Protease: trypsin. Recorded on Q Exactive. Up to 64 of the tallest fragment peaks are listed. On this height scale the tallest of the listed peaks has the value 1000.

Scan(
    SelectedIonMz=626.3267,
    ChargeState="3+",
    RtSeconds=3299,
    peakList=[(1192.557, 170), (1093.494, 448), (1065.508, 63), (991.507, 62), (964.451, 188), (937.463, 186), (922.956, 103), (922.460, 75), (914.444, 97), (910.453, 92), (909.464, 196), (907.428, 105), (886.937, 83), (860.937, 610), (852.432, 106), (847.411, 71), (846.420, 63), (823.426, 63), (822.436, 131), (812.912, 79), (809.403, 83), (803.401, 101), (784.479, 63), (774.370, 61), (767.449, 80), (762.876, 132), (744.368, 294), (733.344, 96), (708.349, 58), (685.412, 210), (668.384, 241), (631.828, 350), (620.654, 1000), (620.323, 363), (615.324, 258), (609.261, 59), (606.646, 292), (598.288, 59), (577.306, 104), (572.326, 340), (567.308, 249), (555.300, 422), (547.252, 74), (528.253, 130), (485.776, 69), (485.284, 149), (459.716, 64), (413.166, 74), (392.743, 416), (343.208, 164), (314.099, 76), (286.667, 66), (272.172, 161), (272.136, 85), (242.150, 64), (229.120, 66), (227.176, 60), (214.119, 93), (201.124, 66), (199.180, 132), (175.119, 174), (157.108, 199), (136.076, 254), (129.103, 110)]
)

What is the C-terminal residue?
Arginine (R).

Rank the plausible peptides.
RPVFDEYGEVIGSRPR
Reliability: high, 99%
Competing matches: none

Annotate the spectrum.
y1+ = 175.119, y2+ = 272.172, y5+ = 572.326, y5++ = 286.667, y6+ = 685.412, y6++ = 343.208, y7+ = 784.479, y7++ = 392.743, y9++ = 485.776, y10++ = 567.308, y11++ = 631.828, y13++ = 762.876, y15++ = 860.937, b5+ = 615.324, b6+ = 744.368, b7+ = 907.428, b8+ = 964.451, b9+ = 1093.494, b9++ = 547.252, b10+ = 1192.557, b14++ = 803.401, y1-H2O+ = 157.108, y5-NH3+ = 555.300, y6-NH3+ = 668.384, y7-NH3+ = 767.449, prec-H2O+++ = 620.323, prec-NH3+++ = 620.654, internal EV-CO = 201.124, internal EV = 229.120, imm(Y) = 136.076

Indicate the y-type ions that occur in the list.
y1, y2, y5, y6, y7, y9, y10, y11, y13 and y15.